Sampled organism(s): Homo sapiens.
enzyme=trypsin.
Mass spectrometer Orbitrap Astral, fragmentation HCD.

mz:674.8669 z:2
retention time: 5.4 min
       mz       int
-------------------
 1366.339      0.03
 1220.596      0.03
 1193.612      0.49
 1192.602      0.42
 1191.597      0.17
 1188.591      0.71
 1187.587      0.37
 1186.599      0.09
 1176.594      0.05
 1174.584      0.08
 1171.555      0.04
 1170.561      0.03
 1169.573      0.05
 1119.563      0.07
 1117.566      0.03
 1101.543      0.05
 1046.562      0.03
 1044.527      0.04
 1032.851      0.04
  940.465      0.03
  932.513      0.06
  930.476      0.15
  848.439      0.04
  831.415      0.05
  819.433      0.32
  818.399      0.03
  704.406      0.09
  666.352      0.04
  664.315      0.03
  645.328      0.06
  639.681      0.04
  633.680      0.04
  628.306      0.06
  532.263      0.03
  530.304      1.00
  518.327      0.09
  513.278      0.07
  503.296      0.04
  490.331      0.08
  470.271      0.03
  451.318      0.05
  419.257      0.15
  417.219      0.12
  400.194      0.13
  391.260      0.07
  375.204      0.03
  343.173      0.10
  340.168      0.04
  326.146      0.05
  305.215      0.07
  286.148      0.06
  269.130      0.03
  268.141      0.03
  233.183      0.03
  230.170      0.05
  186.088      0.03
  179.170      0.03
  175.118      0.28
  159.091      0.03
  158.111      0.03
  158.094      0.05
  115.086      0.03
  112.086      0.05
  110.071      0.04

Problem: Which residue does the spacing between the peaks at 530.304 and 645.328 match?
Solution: Delta = 115.024; match: aspartate (D) (residue mass 115.027).

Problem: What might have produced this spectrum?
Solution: (+304.21)-NVWDIGGQR
Estimated probability: 0.99
Next best: none

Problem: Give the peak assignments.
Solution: 112.086 -> Imm-R-17; 158.094 -> y1-17; 159.091 -> Imm-W; 175.118 -> y1; 186.088 -> internal-GQ; 286.148 -> y2-17; 305.215 -> tag ion; 343.173 -> y3-17; 391.260 -> a1; 400.194 -> y4-17; 417.219 -> y4; 419.257 -> b1; 490.331 -> a2; 513.278 -> y5-17; 518.327 -> b2; 530.304 -> y5; 628.306 -> y6-17; 645.328 -> y6; 666.352 -> precursor-17^2; 704.406 -> b3; 819.433 -> b4; 831.415 -> y7; 930.476 -> y8; 932.513 -> b5; 1046.562 -> b7

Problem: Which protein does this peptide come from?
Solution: ADP-ribosylation factor-like protein 3 (ARL3, P36405), residues 64 to 72.

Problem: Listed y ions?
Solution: y1, y4, y5, y6, y7 and y8.

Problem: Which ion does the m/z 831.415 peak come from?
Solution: The ion y7 accounts for m/z 831.415: the last 7 residues (WDIGGQR), charge 1+.

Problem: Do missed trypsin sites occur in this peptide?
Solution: None.